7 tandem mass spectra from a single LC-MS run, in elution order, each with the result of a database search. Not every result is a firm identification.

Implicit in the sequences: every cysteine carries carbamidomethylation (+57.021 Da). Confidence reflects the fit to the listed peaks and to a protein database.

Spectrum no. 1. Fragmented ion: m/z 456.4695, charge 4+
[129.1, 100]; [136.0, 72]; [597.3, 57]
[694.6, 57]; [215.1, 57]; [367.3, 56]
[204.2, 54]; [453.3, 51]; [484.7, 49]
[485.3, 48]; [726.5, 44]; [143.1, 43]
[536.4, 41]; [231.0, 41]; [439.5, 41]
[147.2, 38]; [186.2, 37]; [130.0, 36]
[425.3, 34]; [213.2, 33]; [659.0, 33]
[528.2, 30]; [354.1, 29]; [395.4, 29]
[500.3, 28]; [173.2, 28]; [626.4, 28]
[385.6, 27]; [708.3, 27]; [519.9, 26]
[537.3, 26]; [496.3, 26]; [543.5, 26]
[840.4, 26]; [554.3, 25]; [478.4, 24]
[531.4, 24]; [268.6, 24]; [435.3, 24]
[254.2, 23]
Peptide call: LEEAEK(+14.02)AADESERGM(+15.99)K 35%
Labelled peaks: 129.1 y1-18, 147.2 y1, 215.1 a2, 254.2 y4^2, 354.1 b3-18, 484.7 y8^2 or y13^3, 519.9 y9^2, 554.3 b5-18, 626.4 y11^2, 659.0 b12^2, 726.5 y13^2

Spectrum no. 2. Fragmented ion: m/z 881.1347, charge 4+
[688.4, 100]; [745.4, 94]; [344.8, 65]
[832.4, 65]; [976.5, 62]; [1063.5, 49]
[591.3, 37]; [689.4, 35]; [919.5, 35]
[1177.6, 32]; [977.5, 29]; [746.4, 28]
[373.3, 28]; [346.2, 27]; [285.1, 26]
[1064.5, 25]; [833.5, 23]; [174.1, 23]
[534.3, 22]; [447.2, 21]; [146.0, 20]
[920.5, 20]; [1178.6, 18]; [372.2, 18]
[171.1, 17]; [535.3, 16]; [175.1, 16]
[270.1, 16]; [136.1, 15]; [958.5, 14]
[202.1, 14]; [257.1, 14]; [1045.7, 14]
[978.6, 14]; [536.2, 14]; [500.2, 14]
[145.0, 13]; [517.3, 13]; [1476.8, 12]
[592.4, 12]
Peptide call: no reliable match

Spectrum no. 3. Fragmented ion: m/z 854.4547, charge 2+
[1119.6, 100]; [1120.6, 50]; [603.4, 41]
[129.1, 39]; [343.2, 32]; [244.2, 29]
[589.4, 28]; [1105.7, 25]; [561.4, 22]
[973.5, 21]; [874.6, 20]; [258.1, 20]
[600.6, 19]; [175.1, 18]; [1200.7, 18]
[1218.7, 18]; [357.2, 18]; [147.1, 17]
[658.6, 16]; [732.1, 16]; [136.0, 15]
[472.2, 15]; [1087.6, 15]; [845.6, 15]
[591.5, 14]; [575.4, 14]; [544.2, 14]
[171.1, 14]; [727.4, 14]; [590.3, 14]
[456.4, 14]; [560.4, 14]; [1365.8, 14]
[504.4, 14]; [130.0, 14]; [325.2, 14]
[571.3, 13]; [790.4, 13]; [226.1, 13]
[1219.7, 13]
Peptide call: no peptide assigned

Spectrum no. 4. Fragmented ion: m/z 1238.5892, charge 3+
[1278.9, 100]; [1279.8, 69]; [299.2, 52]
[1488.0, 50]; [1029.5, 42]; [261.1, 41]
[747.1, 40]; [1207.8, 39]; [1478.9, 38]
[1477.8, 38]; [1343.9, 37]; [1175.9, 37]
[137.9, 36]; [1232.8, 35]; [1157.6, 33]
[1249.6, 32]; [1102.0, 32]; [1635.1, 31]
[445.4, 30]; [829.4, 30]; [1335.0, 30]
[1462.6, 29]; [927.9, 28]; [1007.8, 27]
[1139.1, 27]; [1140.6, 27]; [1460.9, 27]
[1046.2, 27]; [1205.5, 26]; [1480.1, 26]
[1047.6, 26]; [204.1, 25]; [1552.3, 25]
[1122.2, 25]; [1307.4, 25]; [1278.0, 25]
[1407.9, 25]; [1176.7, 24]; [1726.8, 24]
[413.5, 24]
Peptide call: VAQLEAQCQEPCKDTVQIHDITGKDCQDIANK at M+1 80%
Labelled peaks: 261.1 y2, 299.2 b3, 445.4 y4, 829.4 b14^2, 1139.1 y29^3, 1140.6 b10-17, 1157.6 b10, 1175.9 b20^2, 1205.5 y31^3, 1249.6 y11, 1278.9 y22^2, 1335.0 y23-17^2, 1477.8 y13, 1635.1 b28^2, 1726.8 b30^2

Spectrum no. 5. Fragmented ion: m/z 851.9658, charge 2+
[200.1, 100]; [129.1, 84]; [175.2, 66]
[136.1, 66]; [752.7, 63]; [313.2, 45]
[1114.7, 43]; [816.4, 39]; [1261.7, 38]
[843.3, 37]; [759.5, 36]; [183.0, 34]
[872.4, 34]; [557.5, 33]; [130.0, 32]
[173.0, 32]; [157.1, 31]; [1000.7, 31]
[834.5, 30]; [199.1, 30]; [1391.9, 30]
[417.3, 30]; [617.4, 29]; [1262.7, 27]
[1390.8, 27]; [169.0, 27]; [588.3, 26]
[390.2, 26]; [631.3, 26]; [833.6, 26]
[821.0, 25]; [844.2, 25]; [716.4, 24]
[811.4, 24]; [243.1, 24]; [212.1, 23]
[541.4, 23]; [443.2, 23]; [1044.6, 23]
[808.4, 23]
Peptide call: AQLEFNQIK(+14.02)AEIER 90%
Monoisotopic mass: 1701.9050 Da | Error: +7.1 ppm | Intensity explained: 52%
Labelled peaks: 157.1 y1-18, 175.2 y1, 183.0 b2-17, 200.1 b2, 313.2 b3, 417.3 y3, 617.4 y5, 631.3 y10^2, 752.7 y12^2, 759.5 y6, 816.4 y13^2, 843.3 precursor-18^2, 872.4 y7, 1000.7 y8, 1114.7 y9, 1261.7 y10, 1262.7 y10 13C, 1390.8 y11

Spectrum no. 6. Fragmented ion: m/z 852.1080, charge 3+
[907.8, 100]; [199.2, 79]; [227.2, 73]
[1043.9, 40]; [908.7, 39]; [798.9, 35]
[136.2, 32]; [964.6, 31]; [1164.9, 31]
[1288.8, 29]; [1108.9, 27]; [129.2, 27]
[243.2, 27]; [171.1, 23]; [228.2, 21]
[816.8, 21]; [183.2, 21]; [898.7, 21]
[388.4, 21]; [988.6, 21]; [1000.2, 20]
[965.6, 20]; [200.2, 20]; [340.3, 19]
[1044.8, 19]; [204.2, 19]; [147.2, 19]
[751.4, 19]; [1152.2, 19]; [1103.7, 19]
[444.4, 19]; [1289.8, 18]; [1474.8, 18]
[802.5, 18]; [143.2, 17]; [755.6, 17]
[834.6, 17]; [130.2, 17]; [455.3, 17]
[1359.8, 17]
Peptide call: ILIESANPLEN(+0.98)AGQDSAVRIEEGK 85%; alternatively ILIESANPLENAGQ(+0.98)DSAVRIEEGK 10%
Monoisotopic mass: 2553.2922 Da | Error: +3.9 ppm | Intensity explained: 59% | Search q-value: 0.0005 | Protein: Titin (TTN, Q8WZ42)
Labelled peaks under the best match: 129.2 y1-18, 147.2 y1, 199.2 a2, 204.2 y2, 227.2 b2, 340.3 b3, 444.4 y4-18, 802.5 y15^2, 898.7 y17-18^2, 907.8 y17^2, 964.6 y18^2, 988.6 y9, 1000.2 y19^2, 1043.9 y20^2, 1103.7 y10, 1164.9 y22^2, 1288.8 y12, 1289.8 y12 13C, 1359.8 y13, 1474.8 y14

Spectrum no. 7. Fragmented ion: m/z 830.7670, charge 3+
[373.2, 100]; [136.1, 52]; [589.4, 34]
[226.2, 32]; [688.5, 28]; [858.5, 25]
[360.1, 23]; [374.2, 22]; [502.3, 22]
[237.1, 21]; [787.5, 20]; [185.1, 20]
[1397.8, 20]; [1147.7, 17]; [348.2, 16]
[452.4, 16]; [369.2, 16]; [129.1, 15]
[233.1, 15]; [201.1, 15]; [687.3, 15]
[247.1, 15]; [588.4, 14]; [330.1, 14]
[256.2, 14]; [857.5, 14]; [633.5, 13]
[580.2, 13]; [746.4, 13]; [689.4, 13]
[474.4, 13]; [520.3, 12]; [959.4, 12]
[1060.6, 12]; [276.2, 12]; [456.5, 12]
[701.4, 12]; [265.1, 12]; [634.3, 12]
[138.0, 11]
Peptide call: YTIAALLSPYSYSTTAVVTN(+0.98)PKE 95%
Monoisotopic mass: 2489.2577 Da | Error: +8.6 ppm | Intensity explained: 59% | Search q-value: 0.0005 | Protein: Transthyretin (TTR, P02766)
Labelled peaks: 136.1 imm. Y, 237.1 a2, 247.1 b2-18, 265.1 b2, 276.2 y2, 373.2 y3, 374.2 y3 13C, 502.3 b5-18, 520.3 b5, 589.4 y5, 633.5 b6, 688.5 y6, 689.4 y6 13C, 746.4 b7, 787.5 y7, 858.5 y8, 1060.6 y10, 1147.7 y11, 1397.8 y13

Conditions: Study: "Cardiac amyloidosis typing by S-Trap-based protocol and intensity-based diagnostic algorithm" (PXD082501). This sample is of Homo sapiens origin. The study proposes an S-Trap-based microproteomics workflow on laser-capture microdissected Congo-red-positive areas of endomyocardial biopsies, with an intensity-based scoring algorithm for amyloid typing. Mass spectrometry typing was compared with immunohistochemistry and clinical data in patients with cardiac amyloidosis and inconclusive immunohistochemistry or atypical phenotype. Sample conditions: material: endomyocardial biopsy, amyloid-rich microdissected area; clinical group: cardiac amyloidosis; extract: S-Trap tryptic digest. Proteins were proteolysed with trypsin. For these measurements the instrument was Orbitrap Fusion and fragmentation was done by HCD. MS2 resolution: low (0.5 m/z tolerance).